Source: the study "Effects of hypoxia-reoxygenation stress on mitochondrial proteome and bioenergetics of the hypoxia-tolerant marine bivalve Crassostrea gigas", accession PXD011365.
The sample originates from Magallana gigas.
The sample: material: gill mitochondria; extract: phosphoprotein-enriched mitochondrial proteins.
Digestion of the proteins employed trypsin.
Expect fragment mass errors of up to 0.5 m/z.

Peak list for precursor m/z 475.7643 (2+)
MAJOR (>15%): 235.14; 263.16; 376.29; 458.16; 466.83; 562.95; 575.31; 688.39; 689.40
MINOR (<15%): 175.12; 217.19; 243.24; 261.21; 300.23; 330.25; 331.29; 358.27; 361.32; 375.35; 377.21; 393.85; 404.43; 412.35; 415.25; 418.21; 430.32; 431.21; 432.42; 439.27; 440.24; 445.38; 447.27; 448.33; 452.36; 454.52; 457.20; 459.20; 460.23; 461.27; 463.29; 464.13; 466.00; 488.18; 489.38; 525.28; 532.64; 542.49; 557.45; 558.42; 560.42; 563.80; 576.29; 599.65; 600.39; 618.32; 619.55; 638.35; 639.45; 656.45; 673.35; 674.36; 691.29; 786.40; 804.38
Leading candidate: DFLSDLIK
Certainty: 70%
Other possibilities: FDISILDK [10%]; FDISLLDK [10%]
Neutral mass: 949.514 Da
Fragment annotation for the first candidate: 235.14 is a2; 263.16 is b2; 376.29 is b3; 377.21 is b3+i; 463.29 is b4; 466.83 is precursor-H2O²⁺; 575.31 is y5; 576.29 is y5+i; 673.35 is b6-H2O; 674.36 is b6-H2O+i; 688.39 is y6; 689.40 is y6+i; 691.29 is b6; 786.40 is b7-H2O; 804.38 is b7